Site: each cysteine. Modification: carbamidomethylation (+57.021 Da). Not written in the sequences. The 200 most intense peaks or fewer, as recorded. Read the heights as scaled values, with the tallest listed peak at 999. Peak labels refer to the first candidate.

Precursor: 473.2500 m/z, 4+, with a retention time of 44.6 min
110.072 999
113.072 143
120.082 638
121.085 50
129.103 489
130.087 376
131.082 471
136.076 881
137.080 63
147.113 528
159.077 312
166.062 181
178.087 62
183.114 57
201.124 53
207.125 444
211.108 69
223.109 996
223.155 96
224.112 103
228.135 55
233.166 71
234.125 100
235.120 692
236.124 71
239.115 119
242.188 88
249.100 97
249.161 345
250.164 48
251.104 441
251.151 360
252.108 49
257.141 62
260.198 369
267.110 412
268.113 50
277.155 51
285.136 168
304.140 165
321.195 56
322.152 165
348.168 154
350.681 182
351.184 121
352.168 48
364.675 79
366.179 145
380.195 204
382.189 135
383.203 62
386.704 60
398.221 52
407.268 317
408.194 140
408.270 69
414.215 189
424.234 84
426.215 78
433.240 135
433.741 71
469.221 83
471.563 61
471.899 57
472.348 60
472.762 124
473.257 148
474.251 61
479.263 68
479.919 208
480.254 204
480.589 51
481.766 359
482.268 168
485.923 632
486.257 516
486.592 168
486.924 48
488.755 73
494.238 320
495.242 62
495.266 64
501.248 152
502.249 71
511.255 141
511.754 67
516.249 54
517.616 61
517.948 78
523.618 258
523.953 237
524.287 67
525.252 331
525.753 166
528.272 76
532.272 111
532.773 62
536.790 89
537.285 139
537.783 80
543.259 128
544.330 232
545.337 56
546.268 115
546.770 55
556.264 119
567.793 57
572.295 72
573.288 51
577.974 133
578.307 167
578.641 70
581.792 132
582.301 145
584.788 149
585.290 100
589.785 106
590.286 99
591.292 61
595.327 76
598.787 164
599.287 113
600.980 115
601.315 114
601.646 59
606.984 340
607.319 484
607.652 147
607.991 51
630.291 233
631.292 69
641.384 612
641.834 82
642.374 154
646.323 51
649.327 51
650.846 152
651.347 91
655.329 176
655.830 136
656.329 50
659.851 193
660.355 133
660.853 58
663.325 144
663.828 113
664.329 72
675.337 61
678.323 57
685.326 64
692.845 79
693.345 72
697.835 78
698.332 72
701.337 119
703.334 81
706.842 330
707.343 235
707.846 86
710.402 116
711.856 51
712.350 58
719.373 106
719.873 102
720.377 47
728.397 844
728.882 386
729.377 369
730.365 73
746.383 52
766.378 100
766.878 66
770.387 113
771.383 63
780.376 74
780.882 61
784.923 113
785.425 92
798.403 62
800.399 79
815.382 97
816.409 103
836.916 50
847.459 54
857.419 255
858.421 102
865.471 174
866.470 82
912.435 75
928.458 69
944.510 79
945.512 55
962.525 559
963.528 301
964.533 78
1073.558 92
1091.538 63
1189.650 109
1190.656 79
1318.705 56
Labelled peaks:
147.113,y1
260.198,y2
407.268,y3
544.330,y4
641.384,y5
321.195,y5++
865.471,y7
433.240,y7++
962.525,y8
481.766,y8++
1189.650,y10
595.327,y10++
1318.705,y11
659.851,y11++
485.923,y12+++
784.923,y13++
523.618,y13+++
577.974,y14+++
606.984,y15+++
159.077,b2
800.399,b7
928.458,b8
581.792,b10++
129.103,y1-H2O
130.087,y1-NH3
242.188,y2-H2O
710.402,y6-H2O
847.459,y7-H2O
424.234,y7-H2O++
944.510,y8-H2O
1073.558,y9-NH3
536.790,y9-H2O++
537.285,y9-NH3++
650.846,y11-H2O++
719.373,y12-H2O++
131.082,a2
207.125,PH-CO internal
223.109,SY-CO internal
223.155,LH-CO internal
228.135,VQ internal
235.120,PH internal
239.115,HE-CO internal
249.100,HE-H2O internal
249.161,YL-CO internal
251.104,SY internal
251.151,LH internal
257.141,HF-CO internal
267.110,HE internal
277.155,YL internal
285.136,HF internal
304.140,PHS-H2O internal
322.152,PHS internal
348.168,HEV-H2O internal
366.179,HEV internal
380.195,LHE internal
382.189,PHF internal
398.221,HFL internal
414.215,YLH internal
469.221,SPHF internal
479.263,LHEV internal
494.238,HEVQ internal
501.248,SYLH internal
543.259,YLHE internal
556.264,PHSPH internal
703.334,PHSPHF internal
110.072,imm H
120.082,imm F
136.076,imm Y
121.085,imm F iso1
137.080,imm Y iso1
224.112,SY-CO internal iso1
236.124,PH internal iso1
250.164,YL-CO internal iso1
252.108,SY internal iso1
268.113,HE internal iso1
408.270,y3 iso1
433.741,y7++ iso1
482.268,y8++ iso1
486.257,y12+++ iso1
486.592,y12+++ iso2
486.924,y12+++ iso3
495.242,HEVQ internal iso1
502.249,SYLH internal iso1
523.953,y13+++ iso1
524.287,y13+++ iso2
537.783,y9-NH3++ iso1
545.337,y4 iso1
578.307,y14+++ iso1
578.641,y14+++ iso2
607.319,y15+++ iso1
607.652,y15+++ iso2
607.991,y15+++ iso3
651.347,y11-H2O++ iso1
660.355,y11++ iso1
660.853,y11++ iso2
719.873,y12-H2O++ iso1
720.377,y12-H2O++ iso2
785.425,y13++ iso1
866.470,y7 iso1
945.512,y8-H2O iso1
963.528,y8 iso1
964.533,y8 iso2
1190.656,y10 iso1
Call: ASYLHEVQPHSPHFLK (confidence 99%)
Molecular formula: C88H128N24O23 | Calculated monoisotopic mass: 1888.9584 Da | Mass error: +6.6 ppm | Matched intensity: 66% | Measured neutral mass: 1888.971 Da | Residues whose order the peaks leave open: none

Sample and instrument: The sample was sourced from Homo sapiens. These are HCD spectra.